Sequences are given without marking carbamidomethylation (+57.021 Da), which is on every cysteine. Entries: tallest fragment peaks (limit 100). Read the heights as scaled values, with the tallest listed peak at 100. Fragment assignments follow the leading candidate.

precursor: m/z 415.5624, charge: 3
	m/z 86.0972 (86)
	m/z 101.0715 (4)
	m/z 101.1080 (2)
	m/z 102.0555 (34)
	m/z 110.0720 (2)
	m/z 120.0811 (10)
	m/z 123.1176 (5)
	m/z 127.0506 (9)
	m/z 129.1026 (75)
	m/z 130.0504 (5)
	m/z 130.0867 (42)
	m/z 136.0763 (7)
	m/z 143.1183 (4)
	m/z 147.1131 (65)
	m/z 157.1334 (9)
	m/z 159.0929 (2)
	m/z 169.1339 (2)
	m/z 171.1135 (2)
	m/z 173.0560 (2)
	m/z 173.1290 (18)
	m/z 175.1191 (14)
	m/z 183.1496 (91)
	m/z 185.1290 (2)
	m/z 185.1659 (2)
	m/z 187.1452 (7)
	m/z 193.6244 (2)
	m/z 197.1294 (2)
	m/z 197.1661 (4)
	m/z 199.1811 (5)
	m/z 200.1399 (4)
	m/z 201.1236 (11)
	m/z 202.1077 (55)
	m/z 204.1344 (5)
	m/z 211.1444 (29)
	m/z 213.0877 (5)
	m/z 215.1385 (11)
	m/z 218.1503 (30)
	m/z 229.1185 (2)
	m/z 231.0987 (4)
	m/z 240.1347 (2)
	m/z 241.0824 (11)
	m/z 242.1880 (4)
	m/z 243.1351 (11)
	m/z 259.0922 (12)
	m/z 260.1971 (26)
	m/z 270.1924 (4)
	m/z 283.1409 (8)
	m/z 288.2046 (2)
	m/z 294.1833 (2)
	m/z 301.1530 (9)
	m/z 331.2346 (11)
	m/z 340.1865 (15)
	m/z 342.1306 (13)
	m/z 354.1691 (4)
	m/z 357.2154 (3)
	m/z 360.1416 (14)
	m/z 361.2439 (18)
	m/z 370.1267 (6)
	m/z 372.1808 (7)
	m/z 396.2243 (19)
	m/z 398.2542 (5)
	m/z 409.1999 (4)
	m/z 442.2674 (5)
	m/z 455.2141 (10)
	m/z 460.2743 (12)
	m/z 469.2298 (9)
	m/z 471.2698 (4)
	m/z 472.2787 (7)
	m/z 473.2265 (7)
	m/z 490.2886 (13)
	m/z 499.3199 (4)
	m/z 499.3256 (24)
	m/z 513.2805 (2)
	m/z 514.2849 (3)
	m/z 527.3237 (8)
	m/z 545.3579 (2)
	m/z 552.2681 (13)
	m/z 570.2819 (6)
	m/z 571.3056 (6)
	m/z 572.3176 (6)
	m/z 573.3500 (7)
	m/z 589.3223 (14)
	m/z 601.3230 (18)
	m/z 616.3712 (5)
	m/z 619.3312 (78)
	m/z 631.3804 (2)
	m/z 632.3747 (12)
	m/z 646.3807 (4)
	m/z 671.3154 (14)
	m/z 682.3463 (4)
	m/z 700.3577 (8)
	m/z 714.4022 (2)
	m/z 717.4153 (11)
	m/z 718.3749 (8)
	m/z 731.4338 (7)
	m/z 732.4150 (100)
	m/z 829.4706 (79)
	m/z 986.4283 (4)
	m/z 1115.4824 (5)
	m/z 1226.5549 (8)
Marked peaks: imm(L/I) 86.0972; imm(K) 101.1080; imm(E) 102.0555; y1-H2O 129.1026; y1-NH3 130.0867; y1 147.1131; b2 173.0560; y2-H2O 200.1399; y2-NH3 201.1236; y2 218.1503; b3-H2O 283.1409; b3 301.1530; y3 331.2346; int. DKL 357.2154; b4-H2O 396.2243; y4-H2O 442.2674; y4 460.2743; a5 499.3256; b5 527.3237; y5-H2O 571.3056; y5 589.3223; y6-H2O 700.3577; y6 718.3749
Plausible peptides:
1) GDKLIEEELAK, confident
Modifications: none | Molecular formula: C54H93N13O20 | Theoretical neutral mass: 1243.6660 Da | Precursor mass error: -0.5 ppm | Protein: Curved DNA-binding protein (SMACR_01860, A0A8S8ZYR5) | Organism: Sordaria macrospora | Precursor neutral mass: 1243.665 Da | Residues whose order the peaks leave open: G1-D2

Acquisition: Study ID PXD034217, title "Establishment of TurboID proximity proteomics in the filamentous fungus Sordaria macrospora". The sample was obtained from Sordaria macrospora. Sample conditions: material: mycelium; medium: Sordaria Westergaard's medium with 50 nM biotin and 40 mg/L arginine; time: 4 days growth; treatment: biotin boost 10 µM, 30 min; extract: biotin affinity purification (Strep-Tactin). Protein digestion was performed with trypsin. Source instrument: Q Exactive HF. Multiply charged fragments may be listed at their singly charged m/z, since the data were charge-deconvoluted.